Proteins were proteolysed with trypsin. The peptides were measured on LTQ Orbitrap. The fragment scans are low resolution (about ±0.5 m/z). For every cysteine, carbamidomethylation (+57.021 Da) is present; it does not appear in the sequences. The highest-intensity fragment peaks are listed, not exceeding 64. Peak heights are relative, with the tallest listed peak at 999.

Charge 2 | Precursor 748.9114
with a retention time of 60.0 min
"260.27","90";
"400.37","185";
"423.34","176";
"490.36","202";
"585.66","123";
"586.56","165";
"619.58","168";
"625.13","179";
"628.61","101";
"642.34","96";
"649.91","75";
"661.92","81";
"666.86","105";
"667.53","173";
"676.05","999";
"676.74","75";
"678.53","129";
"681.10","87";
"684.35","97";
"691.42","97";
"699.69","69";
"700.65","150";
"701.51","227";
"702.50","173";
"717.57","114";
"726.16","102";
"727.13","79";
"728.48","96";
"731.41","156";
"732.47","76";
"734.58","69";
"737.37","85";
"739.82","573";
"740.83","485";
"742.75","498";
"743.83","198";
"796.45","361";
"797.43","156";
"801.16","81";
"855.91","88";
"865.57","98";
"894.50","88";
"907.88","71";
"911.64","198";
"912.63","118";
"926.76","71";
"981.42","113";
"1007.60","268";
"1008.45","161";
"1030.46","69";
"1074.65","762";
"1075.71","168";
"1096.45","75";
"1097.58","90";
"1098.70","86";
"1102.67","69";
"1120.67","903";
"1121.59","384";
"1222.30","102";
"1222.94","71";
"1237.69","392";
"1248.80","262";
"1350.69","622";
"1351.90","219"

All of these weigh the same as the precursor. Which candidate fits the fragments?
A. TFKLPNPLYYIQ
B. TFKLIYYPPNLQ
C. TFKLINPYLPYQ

Answer: A

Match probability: 99%
Annotated peaks:
260.27  y2
423.34  y3
490.36  b4
619.58  b10^2
625.13  y10^2
676.05  b11^2
684.35  b6-NH3
701.51  b6
739.82  p-H2O^2
796.45  y6
797.43  y6 M+1
894.50  b8-NH3
911.64  b8
912.63  b8 M+1
1007.60  y8
1008.45  y8 M+1
1074.65  b9
1075.71  b9 M+1
1102.67  y9-H2O
1120.67  y9
1121.59  y9 M+1
1237.69  b10
1248.80  y10
1350.69  b11